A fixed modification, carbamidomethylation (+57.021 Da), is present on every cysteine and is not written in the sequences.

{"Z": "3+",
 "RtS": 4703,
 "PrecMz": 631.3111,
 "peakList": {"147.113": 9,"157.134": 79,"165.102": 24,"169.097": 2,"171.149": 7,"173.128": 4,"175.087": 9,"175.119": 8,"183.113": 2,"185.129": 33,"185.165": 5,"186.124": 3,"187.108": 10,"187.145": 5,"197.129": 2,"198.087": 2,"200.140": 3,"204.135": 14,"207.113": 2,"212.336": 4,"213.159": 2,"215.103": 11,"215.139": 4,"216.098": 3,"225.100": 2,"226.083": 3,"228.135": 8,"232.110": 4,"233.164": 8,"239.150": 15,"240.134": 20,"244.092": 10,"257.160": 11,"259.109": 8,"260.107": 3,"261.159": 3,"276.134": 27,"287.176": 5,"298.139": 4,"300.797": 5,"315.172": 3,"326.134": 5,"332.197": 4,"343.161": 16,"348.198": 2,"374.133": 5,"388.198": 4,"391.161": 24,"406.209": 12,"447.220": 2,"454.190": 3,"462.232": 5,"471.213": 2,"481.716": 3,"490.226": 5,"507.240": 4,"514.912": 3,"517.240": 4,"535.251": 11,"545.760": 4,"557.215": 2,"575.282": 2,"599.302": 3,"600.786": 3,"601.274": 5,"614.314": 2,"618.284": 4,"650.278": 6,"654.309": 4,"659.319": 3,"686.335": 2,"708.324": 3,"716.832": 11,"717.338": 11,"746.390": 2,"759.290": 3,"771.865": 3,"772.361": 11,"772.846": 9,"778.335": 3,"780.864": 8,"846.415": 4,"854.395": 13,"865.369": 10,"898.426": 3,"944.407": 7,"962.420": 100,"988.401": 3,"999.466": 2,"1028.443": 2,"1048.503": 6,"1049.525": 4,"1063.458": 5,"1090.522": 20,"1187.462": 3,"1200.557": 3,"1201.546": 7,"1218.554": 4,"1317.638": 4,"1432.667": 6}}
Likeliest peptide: ALFQDVQKPSQDEW[+15.9949]GK
P(correct): 90%
Other possibilities: none found
Explained intensity: 70% | Observed mass: 1890.911 Da | Order not shown by the fragments: A1-L2, V6-Q7
Ion assignments: 147.113 is y1, 157.134 is a2, 185.129 is b2, 186.124 is y2-H2O, 187.108 is y2-NH3, 198.087 is internal SQ-H2O, 200.140 is internal VQ-CO, 204.135 is y2, 215.103 is internal DV, 216.098 is internal SQ, 228.135 is internal VQ, 233.164 is internal LF-CO, 244.092 is internal QD, 257.160 is internal QK, 261.159 is internal LF, 276.134 is internal FQ, 332.197 is b3, 343.161 is internal QDV, 388.198 is y3-H2O, 391.161 is internal FQD, 406.209 is y3, 481.716 is y8 2+, 490.226 is internal FQDV, 517.240 is y4-H2O, 535.251 is y4, 545.760 is y9 2+, 575.282 is b5, 600.786 is y10-H2O 2+, 601.274 is y10-NH3 2+, 650.278 is y5, 659.319 is y11 2+, 708.324 is y12-NH3 2+, 716.832 is y12 2+, 717.338 is y12 2+ isotope, 759.290 is internal PSQDEW[+15.9949], 771.865 is y13-H2O 2+, 772.361 is y13-NH3 2+, 778.335 is y6, 780.864 is y13 2+, 854.395 is y14 2+, 865.369 is y7, 944.407 is y8-H2O, 962.420 is y8, 1090.522 is y9, 1200.557 is y10-H2O, 1201.546 is y10-NH3, 1317.638 is y11, 1432.667 is y12

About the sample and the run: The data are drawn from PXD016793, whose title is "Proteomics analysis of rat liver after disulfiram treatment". Organism: Rattus norvegicus. Sample conditions: strain: Sprague-Dawley; material: liver; treatment: none (standard diet alone); dose: 0 mg/kg body weight; medium: standard diet; time: 12 weeks. The digest was prepared with trypsin. Which instrument and fragmentation? Q Exactive and HCD.